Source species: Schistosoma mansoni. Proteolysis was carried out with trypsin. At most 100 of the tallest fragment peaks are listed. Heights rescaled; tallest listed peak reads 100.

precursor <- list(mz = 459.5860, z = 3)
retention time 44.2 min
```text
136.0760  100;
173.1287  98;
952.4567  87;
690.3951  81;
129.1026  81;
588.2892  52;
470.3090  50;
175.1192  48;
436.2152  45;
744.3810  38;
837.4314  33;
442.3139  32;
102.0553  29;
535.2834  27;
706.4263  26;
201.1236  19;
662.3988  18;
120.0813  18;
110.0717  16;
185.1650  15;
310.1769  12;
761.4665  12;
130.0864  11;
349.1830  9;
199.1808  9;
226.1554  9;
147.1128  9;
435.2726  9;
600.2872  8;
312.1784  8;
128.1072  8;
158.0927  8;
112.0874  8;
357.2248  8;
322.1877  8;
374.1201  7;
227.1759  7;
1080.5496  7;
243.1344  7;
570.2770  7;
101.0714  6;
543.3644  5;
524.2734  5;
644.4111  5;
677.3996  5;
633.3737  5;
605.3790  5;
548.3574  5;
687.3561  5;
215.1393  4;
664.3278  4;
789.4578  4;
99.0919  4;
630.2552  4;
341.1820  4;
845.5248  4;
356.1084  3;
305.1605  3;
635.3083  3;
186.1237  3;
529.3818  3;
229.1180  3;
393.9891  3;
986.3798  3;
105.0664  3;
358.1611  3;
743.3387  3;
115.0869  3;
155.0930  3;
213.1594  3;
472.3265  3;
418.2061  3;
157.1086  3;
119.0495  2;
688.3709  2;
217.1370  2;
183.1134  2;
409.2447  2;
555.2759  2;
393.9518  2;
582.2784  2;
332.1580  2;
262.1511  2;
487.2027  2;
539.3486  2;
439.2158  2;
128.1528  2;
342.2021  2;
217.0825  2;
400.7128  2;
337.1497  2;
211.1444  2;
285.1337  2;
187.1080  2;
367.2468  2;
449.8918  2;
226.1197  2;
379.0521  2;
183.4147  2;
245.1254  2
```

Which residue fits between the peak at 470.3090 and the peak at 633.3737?
Difference 163.0647, in line with tyrosine (Y) (residue mass 163.0633).

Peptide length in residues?
11 amino acid residues.

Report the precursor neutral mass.
1375.736 Da, where the mass equals 3 times (m/z − 1.00728).

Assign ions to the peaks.
imm. E (102.0553), imm. H (110.0717), imm. R-NH3 (112.0874), imm. F (120.0813), imm. Y (136.0760), y1-H2O (157.1086), y1-NH3 (158.0927), y1 (175.1192), y2 (312.1784), b3 (357.2248), a4 (442.3139), b4 (470.3090), y4-H2O (570.2770), y4 (588.2892), a5 (605.3790), b5 (633.3737), a6 (662.3988), y5 (687.3561), b6 (690.3951), y6 (744.3810), a7 (761.4665), b7 (789.4578)

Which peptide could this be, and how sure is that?
RLSLYGVEFHR
Conf.: almost certain, 99%
Apparently also in the isolation window: SIPKDC[+57.0215]ELIFR/3 at m/z 459.91, with b2 (201.1236), y2 (322.1877), y3 (435.2726), y4 (548.3574), y5 (677.3996), y6 (837.4314), y7 (952.4567), y8 (1080.5496)